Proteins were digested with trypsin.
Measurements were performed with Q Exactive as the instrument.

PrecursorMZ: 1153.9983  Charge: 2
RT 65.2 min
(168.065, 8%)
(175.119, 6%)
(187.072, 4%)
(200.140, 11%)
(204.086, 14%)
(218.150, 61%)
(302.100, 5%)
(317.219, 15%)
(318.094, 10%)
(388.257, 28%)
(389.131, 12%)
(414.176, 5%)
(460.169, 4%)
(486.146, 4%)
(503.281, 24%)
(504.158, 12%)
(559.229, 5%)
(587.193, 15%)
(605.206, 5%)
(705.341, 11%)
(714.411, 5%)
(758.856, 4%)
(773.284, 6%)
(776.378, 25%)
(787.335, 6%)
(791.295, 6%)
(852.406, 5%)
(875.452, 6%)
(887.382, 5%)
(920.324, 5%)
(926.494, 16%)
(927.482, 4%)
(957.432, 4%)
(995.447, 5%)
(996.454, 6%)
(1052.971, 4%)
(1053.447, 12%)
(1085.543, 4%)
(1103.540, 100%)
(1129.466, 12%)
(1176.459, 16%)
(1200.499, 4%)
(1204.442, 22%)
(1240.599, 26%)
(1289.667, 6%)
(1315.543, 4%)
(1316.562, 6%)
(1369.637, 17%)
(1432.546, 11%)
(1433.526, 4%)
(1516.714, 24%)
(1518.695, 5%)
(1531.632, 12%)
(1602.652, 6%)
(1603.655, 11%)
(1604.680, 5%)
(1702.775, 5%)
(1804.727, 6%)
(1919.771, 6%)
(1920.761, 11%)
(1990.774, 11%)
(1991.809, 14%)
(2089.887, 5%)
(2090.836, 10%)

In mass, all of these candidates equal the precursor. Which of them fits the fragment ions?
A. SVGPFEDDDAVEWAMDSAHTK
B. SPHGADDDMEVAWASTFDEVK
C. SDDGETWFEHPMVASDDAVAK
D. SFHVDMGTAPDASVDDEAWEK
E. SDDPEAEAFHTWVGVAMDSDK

Answer: C (SDDGETWFEHPMVASDDAVAK). How many b and y ions does each candidate match? 0 for A, 0 for B, 26 for C, 1 for D and 4 for E.

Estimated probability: 99%
Fragment annotation:
| m/z | ion |
|---|---|
| 1103.54 | y11 |
| 218.15 | y2 |
| 388.26 | y4 |
| 1240.60 | y12 |
| 776.38 | y8 |
| 1516.71 | y14 |
| 503.28 | y5 |
| 1204.44 | b10 |
| 1369.64 | y13 |
| 1176.46 | a10 |
| 317.22 | y3 |
| 587.19 | b6-H2O |
| 504.16 | b5 |
| 1531.63 | b13 |
| 389.13 | int(ASDD) |
| 705.34 | y7 |
| 1432.55 | b12 |
| 1603.66 | b14 isotope |
| 200.14 | y2-H2O |
| 1990.77 | b18 |
| 1920.76 | b17 isotope |
| 318.09 | b3 |
| 773.28 | b7-H2O |
| 791.30 | b7 |
| 1602.65 | b14 |
| 1804.73 | b16 |
| 875.45 | y9 |
| 1919.77 | b17 |
| 302.10 | int(DGE) |
| 1702.78 | y15 |
| 605.21 | b6 |
| 920.32 | b8-H2O |
| 414.18 | int(FEH) |
| 995.45 | y18++ |
| 1085.54 | y11-H2O |
| 758.86 | y14++ |
| 486.15 | b5-H2O |
| 1052.97 | y19++ |
| 187.07 | int(GE) |